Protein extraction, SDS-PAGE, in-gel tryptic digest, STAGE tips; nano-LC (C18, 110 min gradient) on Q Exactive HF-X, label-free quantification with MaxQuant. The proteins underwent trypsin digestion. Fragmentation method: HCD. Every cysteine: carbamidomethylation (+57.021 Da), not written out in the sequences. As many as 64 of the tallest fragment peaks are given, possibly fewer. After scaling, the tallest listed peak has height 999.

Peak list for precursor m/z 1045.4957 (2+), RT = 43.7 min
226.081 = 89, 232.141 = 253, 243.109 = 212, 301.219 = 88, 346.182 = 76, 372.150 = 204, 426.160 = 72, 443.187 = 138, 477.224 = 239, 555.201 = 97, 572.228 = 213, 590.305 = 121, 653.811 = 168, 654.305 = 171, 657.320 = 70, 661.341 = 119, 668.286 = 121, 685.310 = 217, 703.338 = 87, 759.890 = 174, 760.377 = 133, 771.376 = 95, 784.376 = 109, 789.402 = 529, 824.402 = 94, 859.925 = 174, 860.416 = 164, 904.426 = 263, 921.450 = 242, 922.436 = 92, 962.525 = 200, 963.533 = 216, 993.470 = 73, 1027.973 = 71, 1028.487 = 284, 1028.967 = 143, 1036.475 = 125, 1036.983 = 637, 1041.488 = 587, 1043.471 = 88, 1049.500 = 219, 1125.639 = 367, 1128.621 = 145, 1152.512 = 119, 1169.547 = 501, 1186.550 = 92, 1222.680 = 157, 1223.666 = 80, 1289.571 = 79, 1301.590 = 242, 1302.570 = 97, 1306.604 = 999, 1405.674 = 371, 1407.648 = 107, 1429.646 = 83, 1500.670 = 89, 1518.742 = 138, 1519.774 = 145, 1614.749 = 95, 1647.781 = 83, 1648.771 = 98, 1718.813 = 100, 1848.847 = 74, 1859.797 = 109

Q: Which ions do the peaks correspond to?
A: y(2) at 232.141 | y(3) at 346.182 | y(4) at 477.224 | y(5) at 590.305 | y(6) at 661.341 | y(7) at 789.402 | y(8) at 904.426 | y(9) at 1041.488 | y(10) at 1169.547 | y(11) at 1306.604 | y(11)^2+ at 653.811 | y(12) at 1405.674 | y(12)^2+ at 703.338 | y(13) at 1518.742 | y(13)^2+ at 759.890 | y(14) at 1647.781 | y(14)^2+ at 824.402 | y(15) at 1718.813 | y(15)^2+ at 859.925 | b(2) at 243.109 | b(3) at 372.150 | b(4) at 443.187 | b(5) at 572.228 | b(6) at 685.310 | b(7) at 784.376 | b(8) at 921.450 | b(9) at 1049.500 | b(10) at 1186.550 | b(11) at 1301.590 | b(12) at 1429.646 | b(13) at 1500.670 | y(10)-17 at 1152.512 | y(11)-17 at 1289.571 | b(2)-17 at 226.081 | b(4)-17 at 426.160 | b(5)-17 at 555.201 | b(6)-17 at 668.286 | a(6) at 657.320 | prec-18^2+ at 1036.475 | prec-17^2+ at 1036.983 | y(14) isotope at 1648.771

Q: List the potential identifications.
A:
1. NQEAELVHQHDQAIMNGR, 0.99

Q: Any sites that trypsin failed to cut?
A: No.

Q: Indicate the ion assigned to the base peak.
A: Peak at m/z 1306.604, assigned y(11): the last 11 residues (HQHDQAIMNGR), charge 1+.